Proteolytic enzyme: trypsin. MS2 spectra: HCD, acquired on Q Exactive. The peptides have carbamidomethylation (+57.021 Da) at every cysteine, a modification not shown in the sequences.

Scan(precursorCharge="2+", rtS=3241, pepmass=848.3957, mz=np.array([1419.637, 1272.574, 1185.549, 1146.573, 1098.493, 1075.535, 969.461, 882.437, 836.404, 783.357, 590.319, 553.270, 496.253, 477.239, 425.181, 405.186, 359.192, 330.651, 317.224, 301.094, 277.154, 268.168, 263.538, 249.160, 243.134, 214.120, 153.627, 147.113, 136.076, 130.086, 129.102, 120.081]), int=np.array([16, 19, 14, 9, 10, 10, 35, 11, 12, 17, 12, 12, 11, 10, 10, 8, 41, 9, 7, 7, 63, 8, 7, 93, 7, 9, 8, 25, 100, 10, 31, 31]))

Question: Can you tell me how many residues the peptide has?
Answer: The peptide has 15 residues.

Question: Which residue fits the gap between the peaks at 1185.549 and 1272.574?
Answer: Here the gap is 87.025, a match for serine (S) with its residue mass of 87.032.

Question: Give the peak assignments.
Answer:
147.113 y1 +K
359.192 y3 +PD
496.253 y4 +H
553.270 y5 +G
783.357 y7 +TE
882.437 y8 +V
969.461 y9 +S
1098.493 y10 +E
1185.549 y11 +S
1272.574 y12 +S
1419.637 y13 +F
277.154 b2 +YL
129.102 y1-H2O
130.086 y1-NH3
249.160 a2
425.181 internal TEGH
120.081 immonium F
136.076 immonium Y

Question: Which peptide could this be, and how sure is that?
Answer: YLFSSESVTEGHPDK
Conf.: 0.99

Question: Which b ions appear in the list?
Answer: b2.

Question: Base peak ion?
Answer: m/z: 136.076 | Ion: immonium Y | Description: the immonium ion of tyrosine

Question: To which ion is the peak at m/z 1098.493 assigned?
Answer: That peak, m/z 1098.493, is y10: the last 10 residues (ESVTEGHPDK), charge 1+.